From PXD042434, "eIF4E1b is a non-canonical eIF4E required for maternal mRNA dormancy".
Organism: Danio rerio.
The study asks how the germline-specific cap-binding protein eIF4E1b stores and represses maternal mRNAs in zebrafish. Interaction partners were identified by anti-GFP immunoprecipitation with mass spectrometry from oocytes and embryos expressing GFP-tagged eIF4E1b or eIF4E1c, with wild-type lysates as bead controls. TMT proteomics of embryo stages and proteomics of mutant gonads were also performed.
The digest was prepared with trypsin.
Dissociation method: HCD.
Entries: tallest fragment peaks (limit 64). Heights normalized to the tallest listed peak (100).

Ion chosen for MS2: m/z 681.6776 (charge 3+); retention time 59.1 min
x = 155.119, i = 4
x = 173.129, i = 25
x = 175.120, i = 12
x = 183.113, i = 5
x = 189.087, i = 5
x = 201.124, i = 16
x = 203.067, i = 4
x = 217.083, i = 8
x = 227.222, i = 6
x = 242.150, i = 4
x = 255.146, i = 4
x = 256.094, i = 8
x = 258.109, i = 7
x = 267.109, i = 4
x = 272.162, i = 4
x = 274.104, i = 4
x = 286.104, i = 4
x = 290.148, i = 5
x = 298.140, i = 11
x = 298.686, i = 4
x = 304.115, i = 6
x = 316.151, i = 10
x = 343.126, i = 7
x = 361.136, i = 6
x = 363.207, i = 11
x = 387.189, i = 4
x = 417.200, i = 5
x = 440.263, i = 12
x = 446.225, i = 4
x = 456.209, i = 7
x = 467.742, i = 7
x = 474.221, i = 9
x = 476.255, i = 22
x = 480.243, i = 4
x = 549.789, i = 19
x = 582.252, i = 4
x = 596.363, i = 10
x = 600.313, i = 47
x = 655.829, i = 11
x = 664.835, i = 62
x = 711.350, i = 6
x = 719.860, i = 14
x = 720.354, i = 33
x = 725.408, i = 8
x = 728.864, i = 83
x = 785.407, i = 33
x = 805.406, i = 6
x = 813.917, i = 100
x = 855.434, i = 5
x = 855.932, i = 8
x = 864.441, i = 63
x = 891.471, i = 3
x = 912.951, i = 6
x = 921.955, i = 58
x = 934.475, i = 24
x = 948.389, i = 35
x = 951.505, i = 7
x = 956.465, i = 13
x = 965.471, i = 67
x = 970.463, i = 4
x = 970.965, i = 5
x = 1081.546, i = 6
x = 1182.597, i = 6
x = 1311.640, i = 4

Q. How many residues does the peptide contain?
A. Residue count: 18.

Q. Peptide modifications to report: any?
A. Nope.

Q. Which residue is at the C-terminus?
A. Arginine, written R.

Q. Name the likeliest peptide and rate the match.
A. LSDTGLQETFPEERPAPR (prob. 99%)

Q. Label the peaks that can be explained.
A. 173.129 a2, 175.120 y1, 183.113 b2-H2O, 189.087 internal DT-CO, 201.124 b2, 203.067 internal SD, 217.083 internal DT, 242.150 internal LQ, 255.146 y2-NH3, 256.094 internal DTG-H2O, 258.109 internal QE, 272.162 internal TGL, 274.104 internal DTG, 286.104 internal SDT-H2O, 298.140 b3-H2O, 298.686 y5^2, 304.115 internal SDT, 316.151 b3, 361.136 internal SDTG, 363.207 y6^2, 387.189 internal DTGL, 417.200 b4, 440.263 y4, 446.225 a5, 456.209 b5-H2O, 467.742 y8-NH3^2, 474.221 b5, 476.255 y8^2, 549.789 y9^2, 596.363 y5, 600.313 y10^2, 655.829 y11-H2O^2, 664.835 y11^2, 719.860 y12-H2O^2, 720.354 y12-NH3^2, 725.408 y6, 728.864 y12^2, 785.407 y13^2, 805.406 y14-NH3^2, 813.917 y14^2, 855.434 y15-H2O^2, 855.932 y15-NH3^2, 864.441 y15^2, 912.951 y16-H2O^2, 921.955 y16^2, 934.475 y8-NH3, 951.505 y8, 956.465 y17-H2O^2, 965.471 y17^2, 1081.546 y9-NH3, 1182.597 y10-NH3, 1311.640 y11-NH3

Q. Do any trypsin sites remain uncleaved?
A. None present.

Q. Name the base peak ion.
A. The peak at m/z 813.917 is y14^2: the last 14 residues (GLQETFPEERPAPR), charge 2+.

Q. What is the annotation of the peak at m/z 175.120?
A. m/z: 175.120 | Ion: y1 | Description: the last residue (R), charge 1+